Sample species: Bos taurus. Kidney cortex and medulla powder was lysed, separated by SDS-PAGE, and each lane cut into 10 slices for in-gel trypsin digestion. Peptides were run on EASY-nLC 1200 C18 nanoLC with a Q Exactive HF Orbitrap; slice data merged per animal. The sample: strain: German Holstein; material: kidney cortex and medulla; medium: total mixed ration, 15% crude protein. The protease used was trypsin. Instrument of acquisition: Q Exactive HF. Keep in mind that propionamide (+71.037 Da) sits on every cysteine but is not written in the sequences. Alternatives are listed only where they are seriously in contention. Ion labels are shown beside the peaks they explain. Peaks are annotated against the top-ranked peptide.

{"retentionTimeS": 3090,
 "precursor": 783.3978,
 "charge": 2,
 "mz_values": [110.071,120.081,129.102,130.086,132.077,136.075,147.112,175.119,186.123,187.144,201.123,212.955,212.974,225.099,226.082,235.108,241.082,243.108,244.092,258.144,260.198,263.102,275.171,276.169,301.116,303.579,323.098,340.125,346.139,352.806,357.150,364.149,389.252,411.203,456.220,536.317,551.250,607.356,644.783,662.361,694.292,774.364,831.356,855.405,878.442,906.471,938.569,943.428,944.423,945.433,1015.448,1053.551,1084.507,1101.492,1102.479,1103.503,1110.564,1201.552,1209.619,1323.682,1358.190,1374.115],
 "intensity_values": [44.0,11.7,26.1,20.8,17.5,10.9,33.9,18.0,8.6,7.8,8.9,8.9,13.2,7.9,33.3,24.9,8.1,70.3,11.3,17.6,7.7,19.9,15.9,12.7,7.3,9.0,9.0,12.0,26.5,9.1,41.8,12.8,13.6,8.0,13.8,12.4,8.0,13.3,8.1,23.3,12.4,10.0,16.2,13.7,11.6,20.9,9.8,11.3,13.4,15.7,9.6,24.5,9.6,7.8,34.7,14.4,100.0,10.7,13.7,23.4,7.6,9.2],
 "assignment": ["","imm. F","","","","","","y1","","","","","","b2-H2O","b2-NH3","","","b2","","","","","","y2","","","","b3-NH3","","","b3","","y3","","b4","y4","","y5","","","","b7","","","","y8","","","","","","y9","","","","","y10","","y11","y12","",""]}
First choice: NQNVGFNNAAFITR
P(correct): 0.99
Next best: -
PTMs: none; Theoretical neutral mass: 1564.7746 Da; Precursor mass error: +4.1 ppm; Share of listed intensity explained: 42%; Bonds covered: 11 of 13; Protein match: GDP-Man:Man(3)GlcNAc(2)-PP-Dol alpha-1,2-mannosyltransferase (ALG11, A0AAA9T257); Taxon: Bos taurus; Measured neutral mass: 1564.781 Da; Order not fixed by the main ion series: N1-Q2, N8-A9